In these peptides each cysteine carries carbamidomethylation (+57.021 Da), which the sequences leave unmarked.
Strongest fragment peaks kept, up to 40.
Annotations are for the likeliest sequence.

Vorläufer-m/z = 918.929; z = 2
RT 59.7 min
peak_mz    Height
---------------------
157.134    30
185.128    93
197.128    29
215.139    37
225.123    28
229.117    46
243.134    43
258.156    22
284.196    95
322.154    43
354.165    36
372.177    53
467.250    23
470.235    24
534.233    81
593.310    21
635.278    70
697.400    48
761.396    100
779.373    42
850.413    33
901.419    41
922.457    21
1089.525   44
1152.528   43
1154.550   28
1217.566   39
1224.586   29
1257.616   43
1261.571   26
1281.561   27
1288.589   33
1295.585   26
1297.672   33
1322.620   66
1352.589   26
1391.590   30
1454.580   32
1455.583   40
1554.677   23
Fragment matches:
* 157.13 = a2+
* 185.13 = b2+
* 284.20 = b3+
* 593.31 = y4+
* 779.37 = y6+
* 850.41 = y7+
* 1454.58 = y12+
* 1455.58 = y12+ iso1
Possible identities: {"AIVVCDEEAAGELM(ox)WK": 0.90}
Modifications: oxidation on M14 | Formula: C79H125N19O27S2 | Monoisotopic mass: 1835.8434 Da | Bond coverage: 6 of 15 | Protein's organism: Sordaria macrospora

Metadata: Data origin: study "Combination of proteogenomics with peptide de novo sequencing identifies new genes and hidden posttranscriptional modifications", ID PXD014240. The sample comes from Sordaria macrospora. Sample details: strain: R19027 (wild type); genotype: wild type; genome: PRJNA391581; material: mycelium; time: 7 days; medium: BMM liquid medium; method: trypsin digestion, pH 8. Proteins were cut into peptides with trypsin.